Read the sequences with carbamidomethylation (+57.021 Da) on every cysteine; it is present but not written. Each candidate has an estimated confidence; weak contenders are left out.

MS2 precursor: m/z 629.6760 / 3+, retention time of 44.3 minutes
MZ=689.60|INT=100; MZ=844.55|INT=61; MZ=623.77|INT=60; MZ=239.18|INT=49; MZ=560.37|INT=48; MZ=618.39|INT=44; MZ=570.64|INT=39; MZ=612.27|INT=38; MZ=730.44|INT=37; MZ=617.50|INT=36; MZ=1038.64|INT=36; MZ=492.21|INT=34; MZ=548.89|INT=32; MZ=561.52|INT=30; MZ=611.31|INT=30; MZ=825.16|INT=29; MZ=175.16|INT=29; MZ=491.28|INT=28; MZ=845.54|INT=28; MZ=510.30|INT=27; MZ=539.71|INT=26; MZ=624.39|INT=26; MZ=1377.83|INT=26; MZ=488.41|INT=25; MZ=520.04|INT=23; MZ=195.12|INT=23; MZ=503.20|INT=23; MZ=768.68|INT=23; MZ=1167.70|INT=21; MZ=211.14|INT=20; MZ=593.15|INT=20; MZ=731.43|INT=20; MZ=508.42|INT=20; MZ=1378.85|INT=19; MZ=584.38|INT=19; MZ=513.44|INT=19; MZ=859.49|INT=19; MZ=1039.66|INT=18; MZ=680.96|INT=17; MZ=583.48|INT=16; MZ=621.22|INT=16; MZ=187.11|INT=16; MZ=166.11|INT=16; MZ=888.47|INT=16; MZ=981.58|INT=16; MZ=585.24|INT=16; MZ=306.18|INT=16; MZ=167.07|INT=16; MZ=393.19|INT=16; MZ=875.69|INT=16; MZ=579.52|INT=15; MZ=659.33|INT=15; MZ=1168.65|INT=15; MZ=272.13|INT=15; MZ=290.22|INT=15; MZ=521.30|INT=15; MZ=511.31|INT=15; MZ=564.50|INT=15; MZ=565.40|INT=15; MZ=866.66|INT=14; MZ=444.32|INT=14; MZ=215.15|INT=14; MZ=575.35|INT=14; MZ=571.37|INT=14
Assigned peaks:
175.16: y1
488.41: y4
617.50: y5
730.44: y6
844.55: y7
981.58: y8
491.28: y8^2
1038.64: y9
520.04: y9^2
1167.70: y10
1377.83: y12
689.60: y12^2
768.68: y14^2
825.16: y15^2
875.69: y16^2
239.18: b2
510.30: b5
579.52: b11^2
575.35: y10-H2O^2
866.66: y16-H2O^2
513.44: b10-H2O^2
211.14: a2
584.38: y10^2 or y16^3
623.77: precursor-H2O^3
731.43: y6+i
845.54: y7+i
1039.66: y9+i
1168.65: y10+i
1378.85: y12+i
Call: HTLGTPLEGHNLETVIR (0.99)
Molecular formula: C82H135N25O26; Theoretical neutral mass: 1886.0010 Da; Intensity explained: 53%; Cleavages seen: 12 of 16; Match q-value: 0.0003; Order not fixed by the main ion series: G4-T5, P6-L7, T14-I16

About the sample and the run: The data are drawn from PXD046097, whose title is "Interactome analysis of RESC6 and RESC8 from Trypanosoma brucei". The sample was prepared from Trypanosoma brucei. Digested with trypsin. Instrument and fragmentation method: Orbitrap Fusion Lumos, HCD. Fragments were measured at unit resolution, so match them within 0.5 m/z.